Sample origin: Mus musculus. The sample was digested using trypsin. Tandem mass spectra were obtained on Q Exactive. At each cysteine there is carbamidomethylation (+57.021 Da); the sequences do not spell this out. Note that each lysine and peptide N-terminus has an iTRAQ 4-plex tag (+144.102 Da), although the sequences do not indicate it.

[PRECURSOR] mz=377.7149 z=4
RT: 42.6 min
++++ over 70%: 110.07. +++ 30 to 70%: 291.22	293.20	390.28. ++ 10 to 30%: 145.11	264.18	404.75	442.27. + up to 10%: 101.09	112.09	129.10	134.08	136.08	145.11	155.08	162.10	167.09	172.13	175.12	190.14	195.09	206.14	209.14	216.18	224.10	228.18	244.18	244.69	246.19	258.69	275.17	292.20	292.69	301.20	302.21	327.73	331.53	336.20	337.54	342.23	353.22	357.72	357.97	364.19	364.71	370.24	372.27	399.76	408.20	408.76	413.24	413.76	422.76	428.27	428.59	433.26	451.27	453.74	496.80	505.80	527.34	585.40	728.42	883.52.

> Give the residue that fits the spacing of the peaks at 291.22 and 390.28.
The spacing of 99.06 matches valine (V), whose residue mass is 99.07.

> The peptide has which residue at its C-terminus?
That is lysine (K).

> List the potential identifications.
VKS(+79.97)PGSGHVK
P(correct): 99%

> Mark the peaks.
110.07: Imm-H; 145.11: cleaved tag; 155.08: internal PG; 167.09: internal GH-CO; 195.09: internal GH; 216.18: a1; 244.18: b1; 258.69: b2^2; 264.18: y3^2; 291.22: y1; 292.69: y4^2; 293.20: b3-H3PO4^2; 336.20: y5^2; 353.22: prec-H3PO4^4; 364.71: y6^2; 370.24: b5-H3PO4^2; 372.27: y2-H2O; 390.28: y2; 413.24: y7^2; 413.76: b6-H3PO4^2; 442.27: b7-H3PO4^2; 453.74: b6-H2O^2; 527.34: y3; 585.40: b3-H3PO4; 728.42: y6; 883.52: b7-H3PO4

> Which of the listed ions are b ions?
b1 and b2.